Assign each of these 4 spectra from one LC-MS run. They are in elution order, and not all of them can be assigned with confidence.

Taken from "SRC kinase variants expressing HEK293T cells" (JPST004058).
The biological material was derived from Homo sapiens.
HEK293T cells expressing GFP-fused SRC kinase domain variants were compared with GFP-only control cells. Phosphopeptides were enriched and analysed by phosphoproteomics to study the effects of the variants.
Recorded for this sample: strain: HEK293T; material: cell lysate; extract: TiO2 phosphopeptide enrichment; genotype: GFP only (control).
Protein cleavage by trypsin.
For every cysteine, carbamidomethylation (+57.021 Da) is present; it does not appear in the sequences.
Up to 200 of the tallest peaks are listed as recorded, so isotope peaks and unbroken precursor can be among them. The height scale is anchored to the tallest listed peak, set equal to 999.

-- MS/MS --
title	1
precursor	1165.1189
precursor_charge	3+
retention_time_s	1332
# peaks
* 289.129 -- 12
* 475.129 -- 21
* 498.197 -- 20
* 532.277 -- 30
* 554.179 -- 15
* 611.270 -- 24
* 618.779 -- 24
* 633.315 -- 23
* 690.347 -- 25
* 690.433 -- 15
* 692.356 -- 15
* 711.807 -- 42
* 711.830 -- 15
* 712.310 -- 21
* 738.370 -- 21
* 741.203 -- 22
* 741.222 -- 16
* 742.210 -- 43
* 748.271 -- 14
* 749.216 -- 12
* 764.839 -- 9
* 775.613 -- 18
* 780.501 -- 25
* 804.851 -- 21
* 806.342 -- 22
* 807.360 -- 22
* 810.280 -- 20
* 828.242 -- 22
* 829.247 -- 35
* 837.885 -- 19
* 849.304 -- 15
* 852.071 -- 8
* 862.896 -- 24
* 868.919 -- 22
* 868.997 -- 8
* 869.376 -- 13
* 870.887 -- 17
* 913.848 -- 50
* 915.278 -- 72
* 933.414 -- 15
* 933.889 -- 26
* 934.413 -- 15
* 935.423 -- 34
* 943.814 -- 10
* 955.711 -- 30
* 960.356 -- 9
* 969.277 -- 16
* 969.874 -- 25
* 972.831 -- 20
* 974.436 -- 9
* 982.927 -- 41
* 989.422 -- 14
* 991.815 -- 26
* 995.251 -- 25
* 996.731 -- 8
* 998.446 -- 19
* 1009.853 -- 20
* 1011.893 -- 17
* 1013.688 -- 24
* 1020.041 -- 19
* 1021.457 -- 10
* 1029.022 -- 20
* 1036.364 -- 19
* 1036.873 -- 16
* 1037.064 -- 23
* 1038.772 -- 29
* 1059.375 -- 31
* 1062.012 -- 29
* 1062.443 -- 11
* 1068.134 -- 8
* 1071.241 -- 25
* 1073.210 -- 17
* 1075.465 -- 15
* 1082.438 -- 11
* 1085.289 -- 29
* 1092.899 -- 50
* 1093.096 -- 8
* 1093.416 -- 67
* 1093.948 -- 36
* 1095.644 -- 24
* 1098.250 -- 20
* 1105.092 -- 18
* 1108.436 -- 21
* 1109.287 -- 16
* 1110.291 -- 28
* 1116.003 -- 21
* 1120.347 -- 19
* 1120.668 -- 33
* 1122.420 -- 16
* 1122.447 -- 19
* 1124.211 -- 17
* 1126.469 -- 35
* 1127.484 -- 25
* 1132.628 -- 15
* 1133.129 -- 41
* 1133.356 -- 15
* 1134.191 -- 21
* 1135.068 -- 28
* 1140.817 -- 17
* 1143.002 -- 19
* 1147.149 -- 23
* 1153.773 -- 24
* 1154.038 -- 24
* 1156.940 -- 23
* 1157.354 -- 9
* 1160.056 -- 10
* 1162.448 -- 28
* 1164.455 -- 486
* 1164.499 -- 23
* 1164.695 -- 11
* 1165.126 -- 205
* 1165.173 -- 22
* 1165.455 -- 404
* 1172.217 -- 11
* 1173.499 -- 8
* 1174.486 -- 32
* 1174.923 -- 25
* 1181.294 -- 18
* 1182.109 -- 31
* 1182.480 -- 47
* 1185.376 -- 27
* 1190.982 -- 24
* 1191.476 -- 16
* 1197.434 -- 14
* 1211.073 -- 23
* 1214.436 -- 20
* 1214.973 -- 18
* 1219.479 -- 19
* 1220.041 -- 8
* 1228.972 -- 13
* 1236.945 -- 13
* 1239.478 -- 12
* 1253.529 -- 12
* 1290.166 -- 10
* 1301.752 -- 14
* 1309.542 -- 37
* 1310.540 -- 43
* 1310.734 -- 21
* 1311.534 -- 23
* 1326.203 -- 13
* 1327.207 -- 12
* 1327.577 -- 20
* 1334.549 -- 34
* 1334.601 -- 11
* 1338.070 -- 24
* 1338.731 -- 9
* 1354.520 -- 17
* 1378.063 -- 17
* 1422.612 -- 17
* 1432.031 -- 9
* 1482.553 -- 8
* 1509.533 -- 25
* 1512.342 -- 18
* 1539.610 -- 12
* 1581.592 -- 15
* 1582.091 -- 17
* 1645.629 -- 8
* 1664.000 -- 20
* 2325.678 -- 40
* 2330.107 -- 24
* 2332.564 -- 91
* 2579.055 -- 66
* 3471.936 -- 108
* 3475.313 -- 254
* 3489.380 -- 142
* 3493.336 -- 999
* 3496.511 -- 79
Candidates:
* EGGGDS[Phospho]SASSPTEEEQEQGEIGACSDEGTAQEGK, tentative
* EGGGDSS[Phospho]ASSPTEEEQEQGEIGACSDEGTAQEGK, tentative
Same sequence; the site is what is uncertain.
What each peak is under the best match: y5+ = 532.28, y6+ +T = 633.32, y7+ +G = 690.35, y9+ +DE = 934.41, y10+ +S = 1021.46, y13+ +GAC = 1309.54, y14+ +I = 1422.61, y14++ = 711.81, y16++ +GE = 804.85, y18++ +EQ = 933.41, y21++ +EEQ = 1126.47, y22++ +E = 1190.98, y24+ +PT = 2579.06, y29++ = 1539.61, b8+ = 741.20, b9+ +S = 828.24, b10+ +S = 915.28, y22-NH3++ = 1182.48, y32-NH3++ = 1645.63, p+++ = 1165.13, p+ = 3493.34, y14++ iso1 = 712.31, p+++ iso1 = 1165.46, y22++ iso1 = 1191.48, y13+ iso1 = 1310.54, y13+ iso2 = 1311.53

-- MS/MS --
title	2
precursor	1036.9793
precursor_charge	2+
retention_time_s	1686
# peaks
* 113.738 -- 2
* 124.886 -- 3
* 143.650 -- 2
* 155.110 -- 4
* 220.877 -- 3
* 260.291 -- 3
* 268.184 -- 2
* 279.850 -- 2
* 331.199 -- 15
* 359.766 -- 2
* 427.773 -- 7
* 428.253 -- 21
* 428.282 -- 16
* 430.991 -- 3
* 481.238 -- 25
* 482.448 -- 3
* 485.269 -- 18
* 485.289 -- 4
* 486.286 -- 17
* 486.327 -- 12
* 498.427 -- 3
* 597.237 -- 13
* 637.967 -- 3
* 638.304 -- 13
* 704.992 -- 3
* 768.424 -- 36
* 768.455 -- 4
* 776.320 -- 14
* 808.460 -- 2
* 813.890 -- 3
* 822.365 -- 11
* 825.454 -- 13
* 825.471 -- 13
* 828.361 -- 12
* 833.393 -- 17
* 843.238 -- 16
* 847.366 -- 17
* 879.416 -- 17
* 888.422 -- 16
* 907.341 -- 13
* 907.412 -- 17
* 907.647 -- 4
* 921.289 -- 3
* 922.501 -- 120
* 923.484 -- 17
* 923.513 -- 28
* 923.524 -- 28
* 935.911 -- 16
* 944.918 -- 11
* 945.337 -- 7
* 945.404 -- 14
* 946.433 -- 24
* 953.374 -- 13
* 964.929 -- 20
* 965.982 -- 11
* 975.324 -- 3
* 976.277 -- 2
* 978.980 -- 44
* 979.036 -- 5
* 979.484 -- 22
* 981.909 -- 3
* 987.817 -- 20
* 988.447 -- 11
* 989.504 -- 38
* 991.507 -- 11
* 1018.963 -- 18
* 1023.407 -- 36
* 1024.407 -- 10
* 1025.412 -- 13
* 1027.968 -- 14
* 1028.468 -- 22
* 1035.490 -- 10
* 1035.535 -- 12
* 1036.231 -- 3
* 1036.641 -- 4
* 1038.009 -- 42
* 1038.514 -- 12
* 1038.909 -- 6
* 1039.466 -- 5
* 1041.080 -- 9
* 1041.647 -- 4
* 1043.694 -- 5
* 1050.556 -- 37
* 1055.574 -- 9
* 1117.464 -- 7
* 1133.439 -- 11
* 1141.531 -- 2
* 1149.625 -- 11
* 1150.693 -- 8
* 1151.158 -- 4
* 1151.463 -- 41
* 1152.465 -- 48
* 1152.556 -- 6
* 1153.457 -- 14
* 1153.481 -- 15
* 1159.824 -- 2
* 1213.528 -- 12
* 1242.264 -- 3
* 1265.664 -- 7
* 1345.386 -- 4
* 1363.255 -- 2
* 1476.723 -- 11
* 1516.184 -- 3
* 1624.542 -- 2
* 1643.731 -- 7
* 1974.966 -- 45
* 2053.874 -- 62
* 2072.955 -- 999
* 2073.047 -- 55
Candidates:
* ALSGTS[Phospho]PDDVQPGPSVGPPSK, fairly confident
What each peak is: y3+ +PSK = 331.20, y4+ +P = 428.25, y5+ +G = 485.27, y8+ +PSV = 768.42, y9+ +G = 825.45, y10+ +P = 922.50, y11+ +Q = 1050.56, y12+ +V = 1149.63, y15+ +PDD = 1476.72, y16+ +S[Phospho] = 1643.73, y16++ = 822.37, y19++ +SGT = 944.92, b6+ = 597.24, b10+ = 1023.41, b11+ +Q = 1151.46, y19-H2O++ = 935.91, b11-H2O+ = 1133.44, p-H2O++ = 1027.97, p-NH3++ = 1028.47, p+ = 2072.96, b10+ iso1 = 1024.41, b10+ iso2 = 1025.41, b11+ iso1 = 1152.47

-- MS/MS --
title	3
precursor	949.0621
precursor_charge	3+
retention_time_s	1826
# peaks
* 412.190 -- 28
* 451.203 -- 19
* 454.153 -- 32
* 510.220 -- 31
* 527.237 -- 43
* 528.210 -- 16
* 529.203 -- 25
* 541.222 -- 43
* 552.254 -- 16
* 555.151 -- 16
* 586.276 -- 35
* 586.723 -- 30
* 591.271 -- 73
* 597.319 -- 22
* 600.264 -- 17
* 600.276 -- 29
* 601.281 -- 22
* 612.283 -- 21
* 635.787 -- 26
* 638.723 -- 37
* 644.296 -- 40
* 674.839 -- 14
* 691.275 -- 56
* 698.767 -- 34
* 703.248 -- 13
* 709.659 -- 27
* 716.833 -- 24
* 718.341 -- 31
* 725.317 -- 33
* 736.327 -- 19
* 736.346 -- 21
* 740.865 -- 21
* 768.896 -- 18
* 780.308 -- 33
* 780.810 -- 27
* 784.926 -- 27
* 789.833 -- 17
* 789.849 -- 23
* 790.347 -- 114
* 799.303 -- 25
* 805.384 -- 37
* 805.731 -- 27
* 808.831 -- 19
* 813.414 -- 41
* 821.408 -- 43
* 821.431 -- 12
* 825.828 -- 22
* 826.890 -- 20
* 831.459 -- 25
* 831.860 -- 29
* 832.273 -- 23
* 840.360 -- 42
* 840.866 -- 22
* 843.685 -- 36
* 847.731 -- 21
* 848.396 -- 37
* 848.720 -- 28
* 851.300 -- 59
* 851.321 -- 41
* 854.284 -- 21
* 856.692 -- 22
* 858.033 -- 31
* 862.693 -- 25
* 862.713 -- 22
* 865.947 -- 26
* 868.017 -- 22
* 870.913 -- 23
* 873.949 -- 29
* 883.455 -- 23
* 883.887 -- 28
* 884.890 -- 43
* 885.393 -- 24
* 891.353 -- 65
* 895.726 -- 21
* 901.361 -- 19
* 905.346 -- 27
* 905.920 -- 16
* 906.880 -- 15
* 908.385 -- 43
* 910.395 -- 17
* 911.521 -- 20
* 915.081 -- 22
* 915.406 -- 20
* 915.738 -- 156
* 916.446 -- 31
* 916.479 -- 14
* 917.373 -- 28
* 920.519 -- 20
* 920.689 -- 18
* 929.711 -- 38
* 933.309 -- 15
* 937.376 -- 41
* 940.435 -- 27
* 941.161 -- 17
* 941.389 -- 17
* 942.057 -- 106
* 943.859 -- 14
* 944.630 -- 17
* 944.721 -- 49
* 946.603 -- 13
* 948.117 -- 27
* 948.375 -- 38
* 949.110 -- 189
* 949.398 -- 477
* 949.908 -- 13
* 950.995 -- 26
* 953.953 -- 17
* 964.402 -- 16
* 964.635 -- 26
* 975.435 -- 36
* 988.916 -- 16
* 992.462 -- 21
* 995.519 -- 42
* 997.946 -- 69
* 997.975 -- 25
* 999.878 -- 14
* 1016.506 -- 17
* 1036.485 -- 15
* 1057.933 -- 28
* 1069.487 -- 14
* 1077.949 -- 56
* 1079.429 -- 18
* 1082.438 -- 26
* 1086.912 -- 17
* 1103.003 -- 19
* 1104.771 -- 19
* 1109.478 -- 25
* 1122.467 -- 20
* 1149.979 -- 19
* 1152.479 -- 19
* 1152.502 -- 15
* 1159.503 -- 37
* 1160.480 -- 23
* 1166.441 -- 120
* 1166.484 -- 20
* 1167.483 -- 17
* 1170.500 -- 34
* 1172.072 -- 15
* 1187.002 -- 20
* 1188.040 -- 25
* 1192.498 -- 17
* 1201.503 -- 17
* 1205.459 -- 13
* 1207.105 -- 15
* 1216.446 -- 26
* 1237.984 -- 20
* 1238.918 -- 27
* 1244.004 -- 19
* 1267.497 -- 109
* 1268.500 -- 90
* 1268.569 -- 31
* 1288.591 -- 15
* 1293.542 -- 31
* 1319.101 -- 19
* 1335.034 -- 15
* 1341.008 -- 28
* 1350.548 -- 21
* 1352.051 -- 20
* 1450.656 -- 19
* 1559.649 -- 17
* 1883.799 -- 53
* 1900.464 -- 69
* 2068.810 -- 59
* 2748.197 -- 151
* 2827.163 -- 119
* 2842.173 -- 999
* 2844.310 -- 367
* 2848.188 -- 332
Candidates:
* ITRT[Phospho]PQASTYSYETSDLCY[Phospho]TAEK, tentative
* ITRTPQASTY[Phospho]SYETSDLCY[Phospho]TAEK, doubtful
* IT[Phospho]RTPQASTYSYETSDLCY[Phospho]TAEK, doubtful
Same sequence; the site is what is uncertain.
What each peak is under the best match: y5+ = 691.28, y6+ +C = 851.30, y7+ +L = 964.40, y8+ +D = 1079.43, y9+ +S = 1166.44, y10+ +T = 1267.50, y11++ +E = 698.77, y12++ +Y = 780.31, y14++ +YS = 905.35, y17+ +AST = 2068.81, y20++ +T[Phospho]PQ = 1237.98, b4+ = 552.25, b7+ +PQA = 848.40, b9+ +ST = 1036.49, b10++ +Y = 600.28, b12++ +SY = 725.32, b13++ +E = 789.85, b14++ +T = 840.36, b15++ +S = 883.89, b16++ +D = 941.39, b17++ +L = 997.95, b18++ +C = 1077.95, b10-H2O++ = 591.27, b11-H2O+ = 1268.57, b13-H3PO4++ = 740.87, b14-NH3++ = 831.86, b17-H2O++ = 988.92, b22-H2O++ = 1341.01, y12++ iso1 = 780.81, b14++ iso1 = 840.87, y10+ iso1 = 1268.50

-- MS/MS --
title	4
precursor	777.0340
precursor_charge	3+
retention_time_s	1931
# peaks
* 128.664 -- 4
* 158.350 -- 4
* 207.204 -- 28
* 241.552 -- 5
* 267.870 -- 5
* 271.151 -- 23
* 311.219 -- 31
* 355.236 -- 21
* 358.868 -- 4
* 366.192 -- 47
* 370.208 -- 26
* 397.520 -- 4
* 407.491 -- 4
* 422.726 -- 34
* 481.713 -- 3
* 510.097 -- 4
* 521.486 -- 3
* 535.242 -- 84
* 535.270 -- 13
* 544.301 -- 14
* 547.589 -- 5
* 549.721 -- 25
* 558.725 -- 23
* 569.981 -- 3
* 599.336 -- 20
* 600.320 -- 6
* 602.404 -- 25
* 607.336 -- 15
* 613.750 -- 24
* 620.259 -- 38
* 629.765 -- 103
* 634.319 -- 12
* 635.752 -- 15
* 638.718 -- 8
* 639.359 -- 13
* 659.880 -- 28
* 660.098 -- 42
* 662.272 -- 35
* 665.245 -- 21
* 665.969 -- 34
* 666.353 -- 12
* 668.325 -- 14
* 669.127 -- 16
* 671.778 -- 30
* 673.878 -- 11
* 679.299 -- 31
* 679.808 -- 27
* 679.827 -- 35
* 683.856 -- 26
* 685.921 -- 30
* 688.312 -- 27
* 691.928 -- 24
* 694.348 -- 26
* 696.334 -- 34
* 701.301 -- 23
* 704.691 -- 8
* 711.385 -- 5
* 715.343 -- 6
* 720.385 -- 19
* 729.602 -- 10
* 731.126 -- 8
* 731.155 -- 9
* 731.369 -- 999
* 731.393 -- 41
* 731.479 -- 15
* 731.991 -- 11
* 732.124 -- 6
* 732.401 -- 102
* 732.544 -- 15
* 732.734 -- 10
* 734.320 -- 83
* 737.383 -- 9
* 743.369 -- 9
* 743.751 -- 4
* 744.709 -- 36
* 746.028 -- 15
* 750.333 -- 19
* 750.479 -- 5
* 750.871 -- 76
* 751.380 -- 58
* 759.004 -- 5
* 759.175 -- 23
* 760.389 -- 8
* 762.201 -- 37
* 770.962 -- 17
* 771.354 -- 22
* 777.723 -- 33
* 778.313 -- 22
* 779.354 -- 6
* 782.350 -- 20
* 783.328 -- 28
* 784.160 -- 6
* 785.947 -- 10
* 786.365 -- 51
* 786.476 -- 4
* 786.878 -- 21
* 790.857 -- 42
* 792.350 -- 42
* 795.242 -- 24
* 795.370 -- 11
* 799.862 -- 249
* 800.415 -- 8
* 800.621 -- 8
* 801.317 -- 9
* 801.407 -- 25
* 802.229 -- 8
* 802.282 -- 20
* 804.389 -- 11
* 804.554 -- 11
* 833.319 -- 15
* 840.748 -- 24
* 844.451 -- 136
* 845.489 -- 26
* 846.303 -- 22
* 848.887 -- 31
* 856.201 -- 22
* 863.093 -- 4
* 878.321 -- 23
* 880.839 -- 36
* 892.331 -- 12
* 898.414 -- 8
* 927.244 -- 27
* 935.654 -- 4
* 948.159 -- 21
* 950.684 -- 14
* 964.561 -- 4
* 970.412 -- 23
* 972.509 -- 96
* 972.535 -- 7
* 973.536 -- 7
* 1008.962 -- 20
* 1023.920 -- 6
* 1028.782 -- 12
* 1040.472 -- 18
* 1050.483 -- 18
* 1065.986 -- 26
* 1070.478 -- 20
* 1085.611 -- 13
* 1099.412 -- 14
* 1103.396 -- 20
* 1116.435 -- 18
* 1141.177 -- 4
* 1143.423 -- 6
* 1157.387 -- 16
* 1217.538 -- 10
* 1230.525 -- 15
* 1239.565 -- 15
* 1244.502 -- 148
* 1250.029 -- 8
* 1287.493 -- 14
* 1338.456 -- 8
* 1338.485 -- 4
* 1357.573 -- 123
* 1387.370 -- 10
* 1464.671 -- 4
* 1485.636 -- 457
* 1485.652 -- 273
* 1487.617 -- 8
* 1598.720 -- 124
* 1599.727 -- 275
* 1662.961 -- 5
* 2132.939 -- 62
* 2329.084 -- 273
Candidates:
* VVNTDHGS[Phospho]PEQLQIPVTDSGR, fairly confident
What each peak is: y5+ = 535.24, y6+ +V = 634.32, y7+ +P = 731.37, y7++ = 366.19, y8+ +I = 844.45, y8++ = 422.73, y9+ +Q = 972.51, y10+ +L = 1085.61, y11++ +Q = 607.34, y13++ +PE = 720.39, y18++ = 1008.96, y19++ +N = 1065.99, b10+ = 1116.44, b10++ = 558.73, b11+ +Q = 1244.50, b12+ +L = 1357.57, b12++ = 679.30, b13+ +Q = 1485.64, b14+ +I = 1598.72, b14++ = 799.86, y13-H2O++ = 711.39, y14-NH3++ = 795.37, b8-H3PO4+ = 792.35, b10-NH3+ = 1099.41, b10-H2O++ = 549.72, b11-H2O++ = 613.75, b13-H3PO4++ = 694.35, b13-H2O++ = 734.32, b14-H3PO4++ = 750.87, b14-H2O++ = 790.86, b19-H2O++ = 1040.47, p-NH3+++ = 771.35, p+ = 2329.08, internal-LQI = 355.24, internal-QLQ = 370.21